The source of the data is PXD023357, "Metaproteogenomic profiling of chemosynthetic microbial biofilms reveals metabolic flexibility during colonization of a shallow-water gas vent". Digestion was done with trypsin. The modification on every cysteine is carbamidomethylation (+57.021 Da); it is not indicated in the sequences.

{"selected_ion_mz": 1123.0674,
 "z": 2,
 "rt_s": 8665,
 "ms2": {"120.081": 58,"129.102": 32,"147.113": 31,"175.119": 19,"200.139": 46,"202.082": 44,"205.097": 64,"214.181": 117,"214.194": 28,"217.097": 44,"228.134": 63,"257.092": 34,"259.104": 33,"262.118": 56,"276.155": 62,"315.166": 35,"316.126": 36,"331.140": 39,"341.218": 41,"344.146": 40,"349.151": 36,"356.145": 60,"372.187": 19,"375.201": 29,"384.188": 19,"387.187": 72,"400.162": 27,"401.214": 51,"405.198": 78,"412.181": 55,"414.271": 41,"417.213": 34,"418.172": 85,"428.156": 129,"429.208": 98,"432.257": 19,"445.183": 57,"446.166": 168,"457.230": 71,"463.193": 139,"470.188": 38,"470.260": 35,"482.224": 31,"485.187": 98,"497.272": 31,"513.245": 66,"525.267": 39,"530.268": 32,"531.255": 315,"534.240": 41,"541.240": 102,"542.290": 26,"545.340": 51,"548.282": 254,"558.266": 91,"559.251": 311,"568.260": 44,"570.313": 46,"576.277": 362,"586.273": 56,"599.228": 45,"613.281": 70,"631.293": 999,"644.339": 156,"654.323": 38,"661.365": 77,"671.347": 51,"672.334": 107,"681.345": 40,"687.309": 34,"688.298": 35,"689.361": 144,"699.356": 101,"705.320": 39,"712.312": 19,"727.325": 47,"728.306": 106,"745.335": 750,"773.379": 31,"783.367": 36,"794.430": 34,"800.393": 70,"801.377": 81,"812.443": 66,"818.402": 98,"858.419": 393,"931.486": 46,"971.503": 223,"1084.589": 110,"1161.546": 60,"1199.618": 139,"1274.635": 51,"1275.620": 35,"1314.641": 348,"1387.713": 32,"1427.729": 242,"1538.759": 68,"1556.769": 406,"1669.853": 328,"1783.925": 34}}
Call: FGGSNIIEIDDLIINPEEEK
P(correct): 99%
Modified residues: none
Chemical formula: C99H157N23O36
Theoretical neutral mass: 2244.1162 Da
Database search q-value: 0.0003
Neutral mass: 2244.120 Da
Peak annotations:
mz,ion
631.293,y5
745.335,y6
1556.769,y13
858.419,y7
576.277,b6
1314.641,y11
1669.853,y14
559.251,b6-NH3
548.282,a6
1427.729,y12
971.503,y8
446.166,b5-NH3
689.361,b7
1199.618,y10
463.193,b5
1084.589,y9
672.334,b7-NH3
728.306,y6-NH3
485.187,internal-PEEE
818.402,b8
558.266,b6-H2O
801.377,b8-NH3
405.198,y3
661.365,a7
387.187,y3-H2O
457.230,internal-IDDL
613.281,y5-H2O
800.393,b8-H2O
1538.759,y13-H2O
205.097,b2
228.134,internal-NI
276.155,y2
356.145,internal-PEE
1161.546,b11
120.081,imm. F
445.183,b5-H2O
262.118,b3
1274.635,b12
671.347,b7-H2O
727.325,y6-H2O
200.139,internal-NI-CO
931.486,b9
202.082,internal-SN
534.240,y4
341.218,internal-NII
344.146,internal-IDD
331.140,b4-H2O
470.188,internal-NPEE
349.151,b4
316.126,internal-GGSN
315.166,internal-SNI
470.260,internal-NIIE
259.104,internal-GSN
129.102,y1-H2O
1387.713,b13
147.113,y1
372.187,internal-GSNI